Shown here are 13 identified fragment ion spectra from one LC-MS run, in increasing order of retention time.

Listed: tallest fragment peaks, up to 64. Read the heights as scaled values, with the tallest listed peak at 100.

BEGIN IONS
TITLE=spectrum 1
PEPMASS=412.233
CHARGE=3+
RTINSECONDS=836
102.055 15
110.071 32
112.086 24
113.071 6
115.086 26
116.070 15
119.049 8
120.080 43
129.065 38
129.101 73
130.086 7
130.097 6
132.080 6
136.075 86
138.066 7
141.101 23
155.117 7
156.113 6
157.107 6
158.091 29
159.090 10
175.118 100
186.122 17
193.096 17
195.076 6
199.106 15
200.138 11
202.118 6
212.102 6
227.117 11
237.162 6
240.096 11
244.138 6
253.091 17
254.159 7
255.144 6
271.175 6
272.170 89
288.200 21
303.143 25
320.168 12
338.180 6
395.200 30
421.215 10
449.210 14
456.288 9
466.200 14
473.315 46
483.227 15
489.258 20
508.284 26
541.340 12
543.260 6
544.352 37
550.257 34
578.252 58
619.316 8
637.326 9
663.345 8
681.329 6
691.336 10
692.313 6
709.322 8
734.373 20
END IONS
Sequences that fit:
1. YREEIAGKLR [0.99]
Mods: none
Elemental formula: C54H91N17O16
Share of listed intensity explained: 44%
Organism: Streptomyces coelicolor
Measured neutral mass: 1233.677 Da
Matched peaks: y1 +R 175.118; y2 +L 288.200; y4 +GK 473.315; y4++ 237.162; y5 +A 544.352; b2 +YR 320.168; b3 +E 449.210; b4 +E 578.252; b5 +I 691.336; y1-H2O 157.107; y1-NH3 158.091; y2-NH3 271.175; y3-NH3++ 200.138; y4-NH3 456.288; b2-NH3 303.143; a3 421.215; a4 550.257; a5 663.345; immonium E 102.055; immonium R-NH3 112.086; immonium Y 136.075
Looks chimeric with: EQSRPELGYR (3+, m/z 412.21): y2 338.180; y3 395.200; y4 508.284; y5 637.326; y6 734.373

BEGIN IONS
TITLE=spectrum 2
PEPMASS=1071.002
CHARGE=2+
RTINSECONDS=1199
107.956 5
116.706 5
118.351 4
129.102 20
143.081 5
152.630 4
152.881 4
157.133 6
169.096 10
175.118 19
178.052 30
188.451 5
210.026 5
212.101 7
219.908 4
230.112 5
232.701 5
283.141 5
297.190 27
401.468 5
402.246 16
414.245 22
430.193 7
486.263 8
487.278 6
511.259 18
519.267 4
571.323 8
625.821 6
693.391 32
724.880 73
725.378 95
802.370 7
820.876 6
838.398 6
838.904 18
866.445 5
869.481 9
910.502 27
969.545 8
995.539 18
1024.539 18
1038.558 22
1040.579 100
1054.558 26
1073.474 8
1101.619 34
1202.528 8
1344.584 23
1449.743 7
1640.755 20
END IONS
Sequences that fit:
1. AAESAAPAKAAEAAESGEDAAPR [0.90]
Mods: none
Elemental formula: C87H141N27O36
Share of listed intensity explained: 16%
Organism: Streptomyces coelicolor
Measured neutral mass: 2139.989 Da
Matched peaks: y1 +R 175.118; y4 +AAP 414.245; y8 802.370; y11 +AAE 1073.474; y12 +E 1202.528; y14 +AA 1344.584; y17 +PAK 1640.755; b2 +AA 143.081; b5 +ESA 430.193; y5-H2O 511.259

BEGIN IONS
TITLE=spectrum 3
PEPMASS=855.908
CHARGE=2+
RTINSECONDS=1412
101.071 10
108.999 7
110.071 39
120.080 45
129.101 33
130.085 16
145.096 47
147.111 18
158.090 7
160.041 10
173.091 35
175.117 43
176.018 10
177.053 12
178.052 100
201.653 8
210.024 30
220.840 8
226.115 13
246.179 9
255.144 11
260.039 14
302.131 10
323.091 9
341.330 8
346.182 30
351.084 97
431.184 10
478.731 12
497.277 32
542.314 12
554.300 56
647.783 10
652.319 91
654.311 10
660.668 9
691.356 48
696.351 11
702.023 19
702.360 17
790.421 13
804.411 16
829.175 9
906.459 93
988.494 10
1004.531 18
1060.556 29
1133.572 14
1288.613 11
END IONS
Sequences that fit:
1. TAEEFETETREAAVK [0.99]
Mods: none
Elemental formula: C72H115N19O29
Share of listed intensity explained: 20%
Organism: Streptomyces coelicolor
Measured neutral mass: 1709.801 Da
Matched peaks: y1 +K 147.111; y2 +V 246.179; y9 1004.531; y10 +E 1133.572; b2 +TA 173.091; b3 +E 302.131; y1-H2O 129.101; y1-NH3 130.085; a2 145.096; immonium F 120.080

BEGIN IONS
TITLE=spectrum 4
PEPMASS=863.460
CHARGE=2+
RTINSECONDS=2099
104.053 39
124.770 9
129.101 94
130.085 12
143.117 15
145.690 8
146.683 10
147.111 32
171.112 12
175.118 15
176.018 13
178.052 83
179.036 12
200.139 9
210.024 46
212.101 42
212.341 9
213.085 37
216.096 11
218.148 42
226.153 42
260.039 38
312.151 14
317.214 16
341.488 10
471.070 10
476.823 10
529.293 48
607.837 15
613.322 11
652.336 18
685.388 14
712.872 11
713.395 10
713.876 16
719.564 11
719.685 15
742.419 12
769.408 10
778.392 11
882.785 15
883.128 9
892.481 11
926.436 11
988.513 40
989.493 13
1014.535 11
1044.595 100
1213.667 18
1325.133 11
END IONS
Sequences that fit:
1. GLMPNPKTGTVTPDVAK [0.90]
Mods: none
Elemental formula: C75H128N20O24S
Share of listed intensity explained: 36%
Organism: Streptomyces coelicolor
Measured neutral mass: 1724.905 Da
Matched peaks: y1 +K 147.111; y2 +A 218.148; y3 +V 317.214; y5 +PD 529.293; y10 988.513; y12 +PK 1213.667; b2 +GL 171.112; y1-H2O 129.101; y1-NH3 130.085; y2-H2O 200.139; y6-NH3 613.322; y15-H2O++ 769.408; a2 143.117; int(PDV) 312.151; immonium M 104.053

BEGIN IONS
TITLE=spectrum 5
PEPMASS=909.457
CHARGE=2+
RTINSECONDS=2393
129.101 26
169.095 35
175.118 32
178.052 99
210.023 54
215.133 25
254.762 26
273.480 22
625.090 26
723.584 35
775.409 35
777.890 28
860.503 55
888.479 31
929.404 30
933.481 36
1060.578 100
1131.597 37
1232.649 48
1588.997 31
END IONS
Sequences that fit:
1. MNTPAATATALTTGQAAAR [0.90]
Mods: none
Elemental formula: C74H128N24O27S
Share of listed intensity explained: 35%
Organism: Streptomyces coelicolor
Measured neutral mass: 1816.899 Da
Matched peaks: y1 +R 175.118; y8 775.409; y9 +L 888.479; y11 +TA 1060.578; y12 +A 1131.597; y13 +T 1232.649

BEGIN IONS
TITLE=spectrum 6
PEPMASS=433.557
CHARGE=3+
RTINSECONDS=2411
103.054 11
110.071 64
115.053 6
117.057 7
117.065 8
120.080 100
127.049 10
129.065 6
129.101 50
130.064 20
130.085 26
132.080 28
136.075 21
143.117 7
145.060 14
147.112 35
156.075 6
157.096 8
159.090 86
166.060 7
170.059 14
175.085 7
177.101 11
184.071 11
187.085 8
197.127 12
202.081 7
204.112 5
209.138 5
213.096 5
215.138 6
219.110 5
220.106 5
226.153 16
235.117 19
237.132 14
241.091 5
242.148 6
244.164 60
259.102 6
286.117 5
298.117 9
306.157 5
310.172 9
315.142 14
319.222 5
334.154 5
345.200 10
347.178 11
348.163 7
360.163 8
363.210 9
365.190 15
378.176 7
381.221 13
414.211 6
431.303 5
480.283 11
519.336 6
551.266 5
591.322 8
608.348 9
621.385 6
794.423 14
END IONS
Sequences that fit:
1. VGSGGFWQVHPK [0.99]
Mods: none
Elemental formula: C61H87N17O15
Share of listed intensity explained: 69%
Organism: Streptomyces coelicolor
Measured neutral mass: 1297.649 Da
Matched peaks: y1 +K 147.112; y2 +P 244.164; y3 +H 381.221; y4 +V 480.283; y5 +Q 608.348; y6 +W 794.423; b2 +VG 157.096; y1-NH3 130.085; y2-H2O 226.153; y3-H2O 363.210; y5-NH3 591.322; a2 129.101; int(GS-CO) 117.065; int(GS-H2O) 127.049; int(GS) 145.060; int(GSG-H2O) 184.071; int(GSG) 202.081; int(VH-CO) 209.138; int(HP) 235.117; int(VH) 237.132; int(GSGG) 259.102; int(FW-CO) 306.157; int(WQ) 315.142; int(FW) 334.154; int(QVH) 365.190; int(WQV) 414.211; int(WQVH) 551.266; immonium H 110.071; immonium F 120.080; immonium W 159.090

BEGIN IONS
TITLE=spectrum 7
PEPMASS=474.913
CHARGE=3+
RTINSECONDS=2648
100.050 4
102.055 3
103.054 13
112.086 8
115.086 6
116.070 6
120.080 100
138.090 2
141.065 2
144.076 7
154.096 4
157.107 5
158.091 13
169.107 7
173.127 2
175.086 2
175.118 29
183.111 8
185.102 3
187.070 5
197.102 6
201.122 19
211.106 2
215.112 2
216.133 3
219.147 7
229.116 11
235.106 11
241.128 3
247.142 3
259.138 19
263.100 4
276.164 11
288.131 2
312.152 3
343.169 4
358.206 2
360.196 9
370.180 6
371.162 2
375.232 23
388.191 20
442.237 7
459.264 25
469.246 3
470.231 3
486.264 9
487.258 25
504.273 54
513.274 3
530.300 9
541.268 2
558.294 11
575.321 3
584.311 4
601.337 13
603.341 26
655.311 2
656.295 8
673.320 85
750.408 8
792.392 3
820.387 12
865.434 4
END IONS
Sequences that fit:
1. RGSSVADFVEVTR [0.99]
Mods: none
Elemental formula: C60H99N19O21
Share of listed intensity explained: 85%
Organism: Streptomyces coelicolor
Measured neutral mass: 1421.717 Da
Matched peaks: y1 +R 175.118; y2 +T 276.164; y3 +V 375.232; y4 +E 504.273; y5 +V 603.341; y6 +F 750.408; y7 +D 865.434; b4 388.191; b5 +V 487.258; b6 +A 558.294; b7 +D 673.320; b8 +F 820.387; y1-H2O 157.107; y1-NH3 158.091; y2-NH3 259.138; y3-NH3 358.206; y4-H2O 486.264; b2-NH3 197.102; b4-H2O 370.180; b4-NH3 371.162; b5-NH3 470.231; b6-NH3 541.268; b7-H2O 655.311; b7-NH3 656.295; a4 360.196; a5 459.264; a6 530.300; a8 792.392; int(VT-CO) 173.127; int(VT-H2O) 183.111; int(AD) 187.070; int(VT) 201.122; int(VE-H2O) 211.106; int(FV-CO) 219.147; int(VE) 229.116; int(DF-CO) 235.106; int(FV) 247.142; int(DF) 263.100; immonium E 102.055; immonium R-NH3 112.086; immonium F 120.080

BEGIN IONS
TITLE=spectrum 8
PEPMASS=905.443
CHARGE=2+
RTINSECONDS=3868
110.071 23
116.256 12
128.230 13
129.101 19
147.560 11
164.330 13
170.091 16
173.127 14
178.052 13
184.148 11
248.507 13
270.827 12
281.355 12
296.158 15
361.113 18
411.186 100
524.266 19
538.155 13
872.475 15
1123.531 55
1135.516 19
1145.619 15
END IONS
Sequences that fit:
1. [Gln->pyro-Glu]-QIADLYPAYPYDRNK [0.90]
Mods: cyclisation to pyroglutamate on the N-terminus
Elemental formula: C84H120N20O25
Share of listed intensity explained: 46%
Organism: Streptomyces coelicolor
Measured neutral mass: 1808.871 Da
Matched peaks: y9 1123.531; b3 +[Gln->pyro-Glu]-QIA 296.158; b4 +D 411.186; b5 +L 524.266; y1-H2O 129.101

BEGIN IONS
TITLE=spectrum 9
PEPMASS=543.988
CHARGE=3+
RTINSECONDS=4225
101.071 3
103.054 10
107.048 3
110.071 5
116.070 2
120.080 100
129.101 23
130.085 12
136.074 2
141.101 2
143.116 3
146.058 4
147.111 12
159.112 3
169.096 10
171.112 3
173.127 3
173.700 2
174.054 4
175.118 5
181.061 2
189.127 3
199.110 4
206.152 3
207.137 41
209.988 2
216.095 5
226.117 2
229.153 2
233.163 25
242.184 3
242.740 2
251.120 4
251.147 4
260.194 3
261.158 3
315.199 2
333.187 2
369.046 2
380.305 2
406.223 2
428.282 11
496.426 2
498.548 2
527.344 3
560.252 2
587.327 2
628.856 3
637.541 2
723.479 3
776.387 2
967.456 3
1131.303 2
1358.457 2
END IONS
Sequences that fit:
1. FLLSQSALKDVPAIK [0.90]
Mods: none
Elemental formula: C76H128N18O21
Share of listed intensity explained: 58%
Organism: Streptomyces coelicolor
Measured neutral mass: 1628.942 Da
Matched peaks: y1 +K 147.111; y2 +I 260.194; y4 +PA 428.282; y12++ 628.856; b2 +FL 261.158; y1-H2O 129.101; y1-NH3 130.085; y2-H2O 242.184; a2 233.163; int(PA-CO) 141.101; int(PA) 169.096; int(SQ) 216.095; immonium Q 101.071; immonium F 120.080

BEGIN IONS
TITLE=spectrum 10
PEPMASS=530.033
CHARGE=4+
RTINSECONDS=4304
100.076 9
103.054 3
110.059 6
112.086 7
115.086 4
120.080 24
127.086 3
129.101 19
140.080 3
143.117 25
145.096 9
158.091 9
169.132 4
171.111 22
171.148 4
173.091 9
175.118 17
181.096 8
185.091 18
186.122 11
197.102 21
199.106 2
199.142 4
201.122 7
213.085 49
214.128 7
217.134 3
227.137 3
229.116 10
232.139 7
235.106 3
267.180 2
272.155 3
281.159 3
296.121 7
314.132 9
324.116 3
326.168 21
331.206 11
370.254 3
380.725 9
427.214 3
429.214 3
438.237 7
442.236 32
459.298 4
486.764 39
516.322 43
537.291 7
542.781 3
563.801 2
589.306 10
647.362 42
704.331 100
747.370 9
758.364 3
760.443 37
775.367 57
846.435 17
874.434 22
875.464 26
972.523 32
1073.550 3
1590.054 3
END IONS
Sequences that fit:
1. GRLDFDAVVATPDLMGKVGR [0.99]
Mods: none
Elemental formula: C92H153N27O28S
Share of listed intensity explained: 90%
Organism: Streptomyces coelicolor
Measured neutral mass: 2116.103 Da
Matched peaks: y1 +R 175.118; y2 +G 232.139; y3 +V 331.206; y4 +K 459.298; y5 +G 516.322; y6 +M 647.362; y7 +L 760.443; y7++ 380.725; y8 +D 875.464; y8++ 438.237; y9 +P 972.523; y9++ 486.764; y10++ +T 537.291; b2 +GR 214.128; b4 +LD 442.236; b5 +F 589.306; b6 +D 704.331; b7 +A 775.367; b8 +V 874.434; y1-NH3 158.091; y11-H2O++ 563.801; b2-NH3 197.102; a7 747.370; a8 846.435; int(AV-CO) 143.117; int(AT-CO) 145.096; int(AV) 171.111; int(VV-CO) 171.148; int(AT) 173.091; int(TP-H2O) 181.096; int(PD-CO) 185.091; int(GK) 186.122; int(TP) 199.106; int(VV) 199.142; int(LD-CO) 201.122; int(PD) 213.085; int(LD) 229.116; int(TPD-H2O) 296.121; int(TPD) 314.132; int(PDL) 326.168; int(TPDL) 427.214; immonium R-NH3 112.086; immonium F 120.080

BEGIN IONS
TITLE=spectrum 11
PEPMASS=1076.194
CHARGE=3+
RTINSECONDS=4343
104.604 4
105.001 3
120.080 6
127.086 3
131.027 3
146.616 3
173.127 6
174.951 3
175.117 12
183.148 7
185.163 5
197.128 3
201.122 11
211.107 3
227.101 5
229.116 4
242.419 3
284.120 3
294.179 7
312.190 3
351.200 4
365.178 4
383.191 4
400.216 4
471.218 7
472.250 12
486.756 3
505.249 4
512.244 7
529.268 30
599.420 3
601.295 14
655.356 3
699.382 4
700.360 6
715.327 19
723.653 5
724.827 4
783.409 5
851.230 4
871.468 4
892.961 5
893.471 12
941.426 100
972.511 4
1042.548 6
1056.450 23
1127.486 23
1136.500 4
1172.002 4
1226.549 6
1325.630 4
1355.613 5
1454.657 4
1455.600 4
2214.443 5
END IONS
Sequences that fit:
1. QLGTFAVTATAAGQSGPLTVEVADPEGEGPAER [0.90]
Mods: none
Elemental formula: C138H220N38O51
Share of listed intensity explained: 73%
Organism: Streptomyces coelicolor
Measured neutral mass: 3225.560 Da
Matched peaks: y1 +R 175.117; y4 +PAE 472.250; y5 +G 529.268; y7 +GE 715.327; y9 +PE 941.426; y9++ 471.218; y10 +D 1056.450; y11 +A 1127.486; y12 +V 1226.549; y13 +E 1355.613; y14 +V 1454.657; b4 400.216; y5-NH3 512.244; b4-NH3 383.191; b6-NH3 601.295; b7-H2O 699.382; b7-NH3 700.360; b9-H2O 871.468; b10-H2O 972.511; int(VT-CO) 173.127; int(VT) 201.122; int(VE-H2O) 211.107; int(PE) 227.101; int(VE) 229.116; int(ADP) 284.120; int(PLT-H2O) 294.179; int(PLT) 312.190; immonium F 120.080

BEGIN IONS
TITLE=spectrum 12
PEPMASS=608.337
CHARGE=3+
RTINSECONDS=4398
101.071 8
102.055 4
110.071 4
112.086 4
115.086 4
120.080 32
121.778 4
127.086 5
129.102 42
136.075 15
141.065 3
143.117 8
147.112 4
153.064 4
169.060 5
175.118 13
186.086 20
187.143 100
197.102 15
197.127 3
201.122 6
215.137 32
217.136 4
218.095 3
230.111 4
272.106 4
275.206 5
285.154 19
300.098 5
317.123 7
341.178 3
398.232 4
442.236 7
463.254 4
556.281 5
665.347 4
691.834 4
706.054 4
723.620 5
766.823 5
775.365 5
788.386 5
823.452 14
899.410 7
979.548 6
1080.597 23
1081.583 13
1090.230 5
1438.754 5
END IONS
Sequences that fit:
1. TLVANMITGVTQGYVKK [0.90]
Mods: none
Elemental formula: C81H139N21O24S
Share of listed intensity explained: 61%
Organism: Streptomyces coelicolor
Measured neutral mass: 1821.989 Da
Matched peaks: y1 +K 147.112; y2 +K 275.206; y7 823.452; y9 +GV 979.548; y10 +T 1080.597; y13 +NMI 1438.754; b2 +TL 215.137; y1-H2O 129.102; b2-H2O 197.127; a2 187.143; int(AN) 186.086; int(VT) 201.122; int(TQ) 230.111; int(VAN) 285.154; int(ANM) 317.123; immonium Q 101.071; immonium Y 136.075

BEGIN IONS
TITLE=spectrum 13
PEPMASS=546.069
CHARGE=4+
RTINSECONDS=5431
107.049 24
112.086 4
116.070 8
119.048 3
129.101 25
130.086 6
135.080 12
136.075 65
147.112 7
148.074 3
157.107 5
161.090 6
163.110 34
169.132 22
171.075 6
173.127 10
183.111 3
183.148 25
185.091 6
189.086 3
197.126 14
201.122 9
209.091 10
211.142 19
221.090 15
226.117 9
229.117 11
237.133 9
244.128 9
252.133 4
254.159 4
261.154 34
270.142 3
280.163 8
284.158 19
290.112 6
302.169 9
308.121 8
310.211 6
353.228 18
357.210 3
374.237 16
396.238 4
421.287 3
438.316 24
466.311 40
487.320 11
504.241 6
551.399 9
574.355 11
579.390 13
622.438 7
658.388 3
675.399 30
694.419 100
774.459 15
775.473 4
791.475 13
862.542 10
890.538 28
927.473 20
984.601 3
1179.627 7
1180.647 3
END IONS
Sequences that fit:
1. RPVIIDPVYGSPLVTSLINK [0.99]
Mods: none
Elemental formula: C101H169N25O28
Share of listed intensity explained: 81%
Organism: Streptomyces coelicolor
Measured neutral mass: 2180.247 Da
Matched peaks: y1 +K 147.112; y2 +N 261.154; y3 +I 374.237; y4 +L 487.320; y5 +S 574.355; y6 +T 675.399; y7 +V 774.459; y9 +PL 984.601; b2 +RP 254.159; b3 +V 353.228; b4 +I 466.311; b5 +I 579.390; b6 +D 694.419; b7 +P 791.475; b7++ 396.238; b8 +V 890.538; y1-H2O 129.101; y1-NH3 130.086; y2-NH3 244.128; y3-NH3 357.210; b2-NH3 237.133; a4 438.316; a5 551.399; a8 862.542; int(TS-CO) 161.090; int(PV-CO) 169.132; int(TS-H2O) 171.075; int(VT-CO) 173.127; int(VT-H2O) 183.111; int(PL-CO) 183.148; int(SP) 185.091; int(TS) 189.086; int(PV) 197.126; int(VT) 201.122; int(PL) 211.142; int(YG) 221.090; int(ID) 229.117; int(TSL-H2O) 284.158; int(YGS-H2O) 290.112; int(TSL) 302.169; int(YGS) 308.121; int(PVI) 310.211; int(PVYGS) 504.241; immonium R-NH3 112.086; immonium Y 136.075

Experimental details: Species: Streptomyces coelicolor A3(2). The study tests whether the antibiotic-responsive transcription factor WblC (WhiB7) changes the protein composition of ribosomes during tetracycline stress in Streptomyces coelicolor. 70S ribosome fractions from untreated wild type, tetracycline-treated wild type and tetracycline-treated ΔwblC cells were compared by label-free quantitative proteomics. The sample: strain: A3(2); material: 70S ribosome fraction; genotype: wild type; treatment: untreated. enzyme=trypsin. Acquisition details: instrument Q Exactive, fragmentation HCD.